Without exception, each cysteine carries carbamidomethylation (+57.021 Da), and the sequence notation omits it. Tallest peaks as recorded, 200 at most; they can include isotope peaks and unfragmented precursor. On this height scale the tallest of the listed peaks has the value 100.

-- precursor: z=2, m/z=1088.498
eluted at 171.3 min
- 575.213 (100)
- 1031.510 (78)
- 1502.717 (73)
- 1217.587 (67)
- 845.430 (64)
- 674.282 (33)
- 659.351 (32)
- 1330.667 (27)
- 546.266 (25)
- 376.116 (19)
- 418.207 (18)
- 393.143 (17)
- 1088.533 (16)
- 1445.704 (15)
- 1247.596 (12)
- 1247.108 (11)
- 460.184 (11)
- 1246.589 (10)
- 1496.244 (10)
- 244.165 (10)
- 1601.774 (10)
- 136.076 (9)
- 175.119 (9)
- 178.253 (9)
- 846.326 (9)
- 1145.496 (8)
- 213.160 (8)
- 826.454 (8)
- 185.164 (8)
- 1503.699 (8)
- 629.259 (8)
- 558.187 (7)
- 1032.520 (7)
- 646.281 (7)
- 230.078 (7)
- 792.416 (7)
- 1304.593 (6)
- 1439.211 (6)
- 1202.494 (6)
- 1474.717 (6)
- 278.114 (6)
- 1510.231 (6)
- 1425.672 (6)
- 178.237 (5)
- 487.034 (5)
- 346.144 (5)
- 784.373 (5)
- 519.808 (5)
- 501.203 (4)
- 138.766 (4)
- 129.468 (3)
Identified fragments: y1 at 175.119 | y3 at 418.207 | y4 at 546.266 | y5 at 659.351 | y6 at 845.430 | y7 at 1031.510 | y8 at 1217.587 | y9 at 1330.667 | y10 at 1445.704 | y11 at 1502.717 | b3 at 346.144 | b4 at 460.184 | b5 at 575.213 | b6 at 674.282 | b8 at 846.326 | b10 at 1145.496 | b5-NH3 at 558.187 | a6 at 646.281 | ND internal at 230.078 | YN internal at 278.114 | YND internal at 393.143 | Y immonium at 136.076 | y7 iso1 at 1032.520
Assignment: (pyro)-QAYNDVGDLWWWLQNER (secure)
Mods: cyclisation to pyroglutamate on the N-terminus
Elemental formula: C101H134N26O29
Monoisotopic mass: 2174.9810 Da
Source protein: Eukaryotic translation initiation factor 3 subunit B (eif-3.B, Q9XWI6)
Protein positions: 147-163
Measured neutral mass: 2174.981 Da

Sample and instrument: organism=Caenorhabditis elegans. Experimental condition: material: whole body; genotype: wild type; treatment: Escherichia coli OP50 (control); time: 12 h post L4 (young adult); medium: peptone-free medium plates. Cleavage enzyme: trypsin. Data were collected with HCD fragmentation on Orbitrap Fusion Lumos.